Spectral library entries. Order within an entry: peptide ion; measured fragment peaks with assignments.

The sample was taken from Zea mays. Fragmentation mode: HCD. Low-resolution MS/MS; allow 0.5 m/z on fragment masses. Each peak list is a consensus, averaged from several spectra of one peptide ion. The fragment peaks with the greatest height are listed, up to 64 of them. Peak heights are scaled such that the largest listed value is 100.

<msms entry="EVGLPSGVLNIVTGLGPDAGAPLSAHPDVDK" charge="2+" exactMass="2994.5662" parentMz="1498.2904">
<x>138.20 183.08 211.28 213.22 228.29 242.27 286.24 313.32 341.25 353.38 427.28 436.45 452.29 454.30 457.65 551.38 568.41 569.38 573.36 574.30 577.34 605.43 622.59 653.56 664.40 680.47 681.46 693.59 710.50 718.50 721.47 739.57 780.48 781.45 834.72 852.69 868.41 974.60 1006.75 1049.93 1061.61 1078.70 1079.76 1149.58 1150.75 1206.68 1207.74 1227.40 1277.80 1278.80 1299.73 1392.69 1449.99 1489.97 1490.92 1546.79 1547.86 1661.02 1717.06 1718.02 1817.95 1818.88 1917.04 1918.02</x>
<rel_int>20 18 33 27 19 27 24 35 54 23 26 19 20 37 21 42 50 21 100 21 21 19 18 24 35 19 50 21 42 19 32 21 29 19 22 19 23 33 21 22 23 71 47 25 18 28 24 23 82 32 28 28 22 68 31 85 67 20 48 21 28 41 41 37</rel_int>
<label>"" "" "b2-H2O" "" "" "" "b3" "" "" "" "" "" "" "" "" "" "" "" "y5" "y5+i" "" "" "b7-H2O" "" "" "" "" "y6-NH3" "y6" "" "b8-H2O" "b8" "" "" "b9-H2O" "b9" "y8" "" "y21-H2O^2" "" "b11-H2O or y10-NH3" "y10" "" "y11" "" "y12" "y12+i" "" "y13" "y13+i" "" "y14" "b15" "" "" "y16" "y16+i" "" "y18" "y18+i" "y19" "" "y20" "y20+i"</label>
</msms>
Probability correct: 99%